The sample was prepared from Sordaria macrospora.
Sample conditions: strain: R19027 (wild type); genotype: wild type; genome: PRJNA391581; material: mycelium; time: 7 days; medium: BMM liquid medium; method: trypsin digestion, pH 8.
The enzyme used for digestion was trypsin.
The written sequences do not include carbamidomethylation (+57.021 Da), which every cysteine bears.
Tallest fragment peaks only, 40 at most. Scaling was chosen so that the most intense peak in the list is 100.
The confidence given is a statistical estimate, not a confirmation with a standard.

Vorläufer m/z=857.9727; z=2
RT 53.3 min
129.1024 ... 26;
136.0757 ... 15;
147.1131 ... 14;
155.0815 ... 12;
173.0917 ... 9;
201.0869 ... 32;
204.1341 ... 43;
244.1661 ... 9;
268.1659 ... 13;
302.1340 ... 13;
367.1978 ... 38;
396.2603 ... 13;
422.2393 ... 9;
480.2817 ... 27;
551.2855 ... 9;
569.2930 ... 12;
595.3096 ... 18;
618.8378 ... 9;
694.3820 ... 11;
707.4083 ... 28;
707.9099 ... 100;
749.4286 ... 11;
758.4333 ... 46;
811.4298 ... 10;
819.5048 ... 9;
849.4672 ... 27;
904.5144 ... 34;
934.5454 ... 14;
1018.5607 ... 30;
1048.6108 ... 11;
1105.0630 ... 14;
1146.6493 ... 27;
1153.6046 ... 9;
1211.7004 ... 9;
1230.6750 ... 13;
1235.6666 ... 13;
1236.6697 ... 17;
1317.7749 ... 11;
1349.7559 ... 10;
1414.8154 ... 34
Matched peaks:
147.1131,y1
204.1341,y2
367.1978,y3
480.2817,y4
595.3096,y5
694.3820,y6
904.5144,y8
1018.5607,y9
1146.6493,y10
707.4083,y13(2+)
201.0869,b2
302.1340,b3
569.2930,b6
811.4298,b8
1235.6666,b12
129.1024,y1-18
551.2855,b6-18
173.0917,a2
849.4672,p-17(2+)
155.0815,int PG
268.1659,int PGI
396.2603,int PGIK
136.0757,Imm-Y
1236.6697,b12 isotope
Peptide: AETPGIKNPIVDLYGK
Estimated confidence: near certain
Share of listed intensity explained: 61%; Backbone bonds with an ion: 11 of 15; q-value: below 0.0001; Protein match: NAD-specific glutamate dehydrogenase (SMACR_01896, A0A8S8ZTD9); Residues: 667-682; Species: Sordaria macrospora; Precursor neutral mass: 1713.931 Da; Order not shown by the fragments: A1-E2, P4-I6, P9-I10